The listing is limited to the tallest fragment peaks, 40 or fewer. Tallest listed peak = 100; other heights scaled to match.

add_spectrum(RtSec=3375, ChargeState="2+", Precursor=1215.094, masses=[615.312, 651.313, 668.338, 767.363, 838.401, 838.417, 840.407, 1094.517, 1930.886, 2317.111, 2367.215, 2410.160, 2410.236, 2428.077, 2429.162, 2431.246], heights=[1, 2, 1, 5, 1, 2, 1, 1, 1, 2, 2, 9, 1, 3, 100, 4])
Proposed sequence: QLGGSATAGLESSMSTLAGSFDSVR
Confidence: 0.40
Competing matches: QLGGSATAGLEASM[Oxidation]STLAGSFDSVR (confidence 0.15)
Peak identities (first sequence):
615.312,b7
668.338,b8-H2O
767.363,y7
838.401,y8
1094.517,y23²⁺
2429.162,precursor

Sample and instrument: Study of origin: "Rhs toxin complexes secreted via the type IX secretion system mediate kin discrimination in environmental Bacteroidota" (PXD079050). Species: Chryseobacterium nematophagum. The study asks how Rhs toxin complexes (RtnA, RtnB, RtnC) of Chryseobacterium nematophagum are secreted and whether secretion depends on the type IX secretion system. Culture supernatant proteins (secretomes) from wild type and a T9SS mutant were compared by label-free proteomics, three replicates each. Sample details: material: culture supernatant (secreted proteins); genotype: wild type; time: overnight culture; extract: TCA precipitation. Digestion enzyme: trypsin. Instrument = timsTOF HT.